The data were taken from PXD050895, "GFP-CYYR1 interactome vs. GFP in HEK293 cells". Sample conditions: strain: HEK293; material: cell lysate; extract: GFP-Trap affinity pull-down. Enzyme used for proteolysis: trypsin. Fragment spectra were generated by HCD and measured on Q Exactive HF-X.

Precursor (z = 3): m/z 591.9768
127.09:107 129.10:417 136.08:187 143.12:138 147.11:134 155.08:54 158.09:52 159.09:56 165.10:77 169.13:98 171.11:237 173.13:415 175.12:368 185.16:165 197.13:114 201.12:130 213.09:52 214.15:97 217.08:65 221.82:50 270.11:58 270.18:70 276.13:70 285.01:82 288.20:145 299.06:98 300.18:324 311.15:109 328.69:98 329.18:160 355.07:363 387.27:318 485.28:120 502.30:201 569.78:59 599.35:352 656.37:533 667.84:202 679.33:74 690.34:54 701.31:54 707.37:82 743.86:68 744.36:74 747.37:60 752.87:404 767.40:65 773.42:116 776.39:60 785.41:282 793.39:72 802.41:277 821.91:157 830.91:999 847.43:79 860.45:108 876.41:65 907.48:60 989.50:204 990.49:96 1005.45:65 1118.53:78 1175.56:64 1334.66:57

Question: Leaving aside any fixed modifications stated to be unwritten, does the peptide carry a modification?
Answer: Nope.

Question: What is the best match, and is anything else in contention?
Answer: LGVFRAESEEGPDVLR
Conf.: 99%

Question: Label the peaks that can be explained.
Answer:
175.12,y1
288.20,y2
387.27,y3
502.30,y4
599.35,y5
300.18,y5^2
656.37,y6
328.69,y6^2
785.41,y7
752.87,y13^2
802.41,y14^2
830.91,y15^2
171.11,b2
270.18,b3
773.42,b7
860.45,b8
989.50,b9
1175.56,b11
743.86,b14^2
158.09,y1-17
767.40,y7-18
744.36,y13-17^2
821.91,y15-18^2
143.12,a2
127.09,int GP-28
155.08,int GP
213.09,int PD
217.08,int ES
270.11,int GPD

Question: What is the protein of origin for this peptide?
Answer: Protein transport protein Sec23B (SEC23B, Q15437), residues 531 to 546.

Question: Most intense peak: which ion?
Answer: The annotation at m/z 830.91 is y15^2, which stands for the last 15 residues (GVFRAESEEGPDVLR), charge 2+.